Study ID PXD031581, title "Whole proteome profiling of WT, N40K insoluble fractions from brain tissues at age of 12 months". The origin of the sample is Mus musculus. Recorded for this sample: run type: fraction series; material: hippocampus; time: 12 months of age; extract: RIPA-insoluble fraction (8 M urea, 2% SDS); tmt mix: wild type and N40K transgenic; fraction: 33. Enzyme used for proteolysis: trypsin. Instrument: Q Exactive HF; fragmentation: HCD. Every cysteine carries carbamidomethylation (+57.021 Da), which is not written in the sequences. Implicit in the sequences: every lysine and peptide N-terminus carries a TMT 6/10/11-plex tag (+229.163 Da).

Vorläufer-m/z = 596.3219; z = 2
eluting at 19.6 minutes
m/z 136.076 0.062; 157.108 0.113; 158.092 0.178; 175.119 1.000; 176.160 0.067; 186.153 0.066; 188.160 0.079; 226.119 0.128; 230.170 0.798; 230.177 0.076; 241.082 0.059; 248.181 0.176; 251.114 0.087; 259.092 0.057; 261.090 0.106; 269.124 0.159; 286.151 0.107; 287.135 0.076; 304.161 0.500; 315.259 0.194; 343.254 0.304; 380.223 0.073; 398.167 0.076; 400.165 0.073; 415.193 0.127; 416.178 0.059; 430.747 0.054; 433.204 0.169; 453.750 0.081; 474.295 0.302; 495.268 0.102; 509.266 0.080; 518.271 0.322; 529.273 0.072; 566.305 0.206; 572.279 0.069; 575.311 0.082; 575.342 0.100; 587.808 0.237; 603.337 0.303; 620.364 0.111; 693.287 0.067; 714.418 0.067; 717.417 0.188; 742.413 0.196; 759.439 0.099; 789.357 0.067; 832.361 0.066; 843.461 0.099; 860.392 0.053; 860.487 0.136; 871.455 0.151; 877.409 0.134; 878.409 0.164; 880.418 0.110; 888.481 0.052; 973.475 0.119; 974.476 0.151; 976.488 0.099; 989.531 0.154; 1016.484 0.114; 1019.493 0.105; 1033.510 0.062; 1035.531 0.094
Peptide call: LMEREER
Confidence in the match: very high
Theoretical neutral mass: 1190.6280 Da
From protein: Disks large-associated protein 1 (Dlgap1, Q9D415)
Residues: 828-834
Taxon: Mus musculus
Observed mass: 1190.629 Da
Order not shown by the fragments: none
Interpreted peaks:
175.119  y1
304.161  y2
433.204  y3
343.254  b1
474.295  b2
603.337  b3
759.439  b4
380.223  b4++
888.481  b5
509.266  b6++
157.108  y1-H2O
158.092  y1-NH3
286.151  y2-H2O
287.135  y2-NH3
415.193  y3-H2O
416.178  y3-NH3
572.279  y4-NH3
832.361  y6-NH3
742.413  b4-NH3
871.455  b5-NH3
315.259  a1
575.342  a3
860.487  a5
587.808  parent-NH3++
241.082  int(EE-H2O)
259.092  int(EE)
261.090  int(ME)
230.170  whole tag